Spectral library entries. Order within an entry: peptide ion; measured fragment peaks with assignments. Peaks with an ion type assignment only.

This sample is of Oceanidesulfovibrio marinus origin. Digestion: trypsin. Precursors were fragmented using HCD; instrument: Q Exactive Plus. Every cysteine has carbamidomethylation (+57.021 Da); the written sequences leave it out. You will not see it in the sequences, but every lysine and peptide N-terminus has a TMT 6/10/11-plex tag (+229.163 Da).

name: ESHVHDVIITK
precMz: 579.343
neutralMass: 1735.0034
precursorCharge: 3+
mz: [467.732, 517.266, 590.407, 477.323, 110.071, 376.275, 703.490, 682.371, 583.303, 253.093, 230.170, 573.809, 410.220, 917.586, 802.559, 352.161, 527.826, 654.376, 446.246, 292.155, 102.055, 555.308, 465.245]
y: [100, 46, 40, 38, 36, 30, 29, 27, 24, 19, 17, 14, 14, 12, 11, 10, 7, 6, 5, 5, 4, 4, 4]
label: ["b6 2+", "b7 2+", "y3", "y2", "imm. H", "y1", "y4", "b4", "b3", "HD internal", "whole tag", "b8 2+", "b5 2+", "y6", "y5", "VHD internal", "y7 2+", "a4", "b2", "b3 2+", "imm. E", "a3", "HDVI internal"]
Match confidence: 99%

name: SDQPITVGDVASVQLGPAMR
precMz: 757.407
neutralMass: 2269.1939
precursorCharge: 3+
mz: [531.270, 560.287, 770.424, 871.475, 474.249, 772.413, 1029.550, 958.514, 436.239, 1142.588, 373.171, 644.354, 175.119, 853.462, 272.124, 432.229, 230.170, 970.540, 201.123, 1300.665, 240.134, 173.128, 187.108, 742.427, 258.144, 228.134]
y: [100, 91, 68, 54, 54, 52, 45, 44, 44, 41, 36, 35, 29, 27, 26, 23, 18, 18, 17, 14, 12, 12, 10, 10, 9, 8]
label: ["y5", "b3", "b5", "b6", "y4", "y7", "y10", "y9", "y8 2+", "b9", "TVGD internal", "y6", "y1", "b6-H2O", "VGD internal", "b2", "whole tag", "b7", "TV internal", "y13", "TVG-H2O internal", "TV-CO internal", "SV internal", "a5", "TVG internal", "VQ internal"]
Match confidence: 99%

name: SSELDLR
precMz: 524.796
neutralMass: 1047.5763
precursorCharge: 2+
mz: [288.202, 761.387, 175.119, 230.170, 533.276, 271.176, 158.092, 646.359, 317.202, 112.087, 404.234, 157.108, 515.793, 505.281]
y: [100, 52, 26, 10, 7, 6, 6, 4, 2, 2, 2, 2, 1, 1]
label: ["y2", "b5", "y1", "whole tag", "b3", "y2-NH3", "y1-NH3", "b4", "b1", "imm. R-NH3", "b2", "y1-H2O", "precursor-H2O 2+", "a3"]
Match confidence: 99%